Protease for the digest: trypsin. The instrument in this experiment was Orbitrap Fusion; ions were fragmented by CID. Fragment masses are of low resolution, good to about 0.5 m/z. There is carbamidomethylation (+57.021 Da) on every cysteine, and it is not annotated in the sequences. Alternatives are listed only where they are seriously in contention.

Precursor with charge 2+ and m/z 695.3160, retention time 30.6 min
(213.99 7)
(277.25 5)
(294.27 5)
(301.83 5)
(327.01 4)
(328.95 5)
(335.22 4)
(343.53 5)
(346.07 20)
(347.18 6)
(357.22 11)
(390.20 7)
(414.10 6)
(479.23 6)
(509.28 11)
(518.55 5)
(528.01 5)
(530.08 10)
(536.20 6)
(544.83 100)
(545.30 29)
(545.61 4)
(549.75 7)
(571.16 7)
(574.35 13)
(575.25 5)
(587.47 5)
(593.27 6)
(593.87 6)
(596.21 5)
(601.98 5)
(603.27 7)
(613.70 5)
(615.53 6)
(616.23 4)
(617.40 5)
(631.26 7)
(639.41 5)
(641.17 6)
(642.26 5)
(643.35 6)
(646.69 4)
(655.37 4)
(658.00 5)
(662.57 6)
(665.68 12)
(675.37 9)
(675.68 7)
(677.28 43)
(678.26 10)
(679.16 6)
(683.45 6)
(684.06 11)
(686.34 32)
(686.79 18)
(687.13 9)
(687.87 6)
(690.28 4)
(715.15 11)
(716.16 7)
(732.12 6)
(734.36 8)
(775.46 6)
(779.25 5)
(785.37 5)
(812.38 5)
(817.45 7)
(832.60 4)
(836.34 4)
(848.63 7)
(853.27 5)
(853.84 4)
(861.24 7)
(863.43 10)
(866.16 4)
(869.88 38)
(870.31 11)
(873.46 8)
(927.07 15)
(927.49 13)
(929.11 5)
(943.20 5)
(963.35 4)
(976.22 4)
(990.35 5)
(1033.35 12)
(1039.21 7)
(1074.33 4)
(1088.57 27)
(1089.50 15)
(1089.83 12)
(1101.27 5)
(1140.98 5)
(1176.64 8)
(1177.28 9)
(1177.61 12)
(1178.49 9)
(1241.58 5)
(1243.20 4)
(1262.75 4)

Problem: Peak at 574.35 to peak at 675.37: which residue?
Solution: Gap 101.02: threonine (T), residue mass 101.05.

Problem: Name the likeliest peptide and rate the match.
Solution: DGEPQSTTGCPIK
Certainty: high, 98%
Alternatives: nothing close

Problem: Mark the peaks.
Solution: 357.22 -> y3 +PIK | 574.35 -> y5 +GC | 675.37 -> y6 +T | 863.43 -> y8 +ST | 1088.57 -> y10 +PQ | 544.83 -> y10^2+ | 715.15 -> b7 | 873.46 -> b9 +TG | 1033.35 -> b10 +C | 509.28 -> b5-H2O | 596.21 -> b6-H2O | 686.34 -> prec-H2O^2+ | 575.25 -> y5 isotope | 1089.50 -> y10 isotope

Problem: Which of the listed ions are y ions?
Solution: y3, y5, y6, y8 and y10.

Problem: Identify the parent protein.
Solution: Nucleosome assembly protein (AB1Y20_002231, A0AB34JB57), residues 171 to 183.

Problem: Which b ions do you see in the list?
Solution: b7, b9 and b10.